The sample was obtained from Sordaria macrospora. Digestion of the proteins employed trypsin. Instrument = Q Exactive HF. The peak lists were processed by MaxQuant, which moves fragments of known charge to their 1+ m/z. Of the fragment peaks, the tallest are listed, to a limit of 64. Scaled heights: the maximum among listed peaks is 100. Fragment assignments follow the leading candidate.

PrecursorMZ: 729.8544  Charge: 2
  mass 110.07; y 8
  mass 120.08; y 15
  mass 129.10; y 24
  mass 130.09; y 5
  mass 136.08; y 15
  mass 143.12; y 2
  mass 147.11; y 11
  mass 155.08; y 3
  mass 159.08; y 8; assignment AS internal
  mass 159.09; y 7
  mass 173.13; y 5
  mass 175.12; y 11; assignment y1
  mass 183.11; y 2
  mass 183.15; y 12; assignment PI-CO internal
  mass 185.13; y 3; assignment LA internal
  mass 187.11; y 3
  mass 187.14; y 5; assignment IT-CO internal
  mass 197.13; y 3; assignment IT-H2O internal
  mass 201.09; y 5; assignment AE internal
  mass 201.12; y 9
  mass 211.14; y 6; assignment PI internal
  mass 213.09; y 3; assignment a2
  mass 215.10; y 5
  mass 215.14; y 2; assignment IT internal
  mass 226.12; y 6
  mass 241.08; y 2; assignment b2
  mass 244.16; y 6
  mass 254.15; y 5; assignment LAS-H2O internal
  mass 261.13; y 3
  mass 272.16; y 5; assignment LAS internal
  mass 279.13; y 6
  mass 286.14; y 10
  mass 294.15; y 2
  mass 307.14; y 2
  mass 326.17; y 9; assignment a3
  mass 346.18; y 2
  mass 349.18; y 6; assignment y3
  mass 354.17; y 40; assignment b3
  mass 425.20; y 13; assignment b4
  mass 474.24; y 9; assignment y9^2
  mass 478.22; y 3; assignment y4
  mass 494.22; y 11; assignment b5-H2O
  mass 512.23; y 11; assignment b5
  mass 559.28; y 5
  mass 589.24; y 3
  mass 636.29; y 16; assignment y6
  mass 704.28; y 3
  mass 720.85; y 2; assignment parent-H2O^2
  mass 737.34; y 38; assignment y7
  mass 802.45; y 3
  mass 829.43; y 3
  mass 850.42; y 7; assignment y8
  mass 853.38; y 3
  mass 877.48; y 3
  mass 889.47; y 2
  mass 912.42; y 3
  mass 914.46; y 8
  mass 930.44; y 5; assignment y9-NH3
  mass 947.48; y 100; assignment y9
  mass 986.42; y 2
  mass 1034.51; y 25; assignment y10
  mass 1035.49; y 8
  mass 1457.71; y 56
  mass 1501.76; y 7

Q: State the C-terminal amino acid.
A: Residue: arginine (R).

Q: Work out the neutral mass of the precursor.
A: It is 1457.694 Da, since (m/z − 1.00728) × 2 gives that value.

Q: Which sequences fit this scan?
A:
1. [Gln->pyro-Glu]-QELASPITSAESSR [99%]

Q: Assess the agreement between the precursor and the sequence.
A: Error in ppm: -3.8 (calculated m/z 729.8572).

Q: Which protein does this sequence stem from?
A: Uncharacterized protein (SMACR_08204, A0A8S8ZES2), residues 229 to 242.

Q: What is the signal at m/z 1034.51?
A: The annotation at m/z 1034.51 is y10, which stands for the last 10 residues (SPITSAESSR), charge 1+.

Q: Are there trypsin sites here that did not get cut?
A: None present.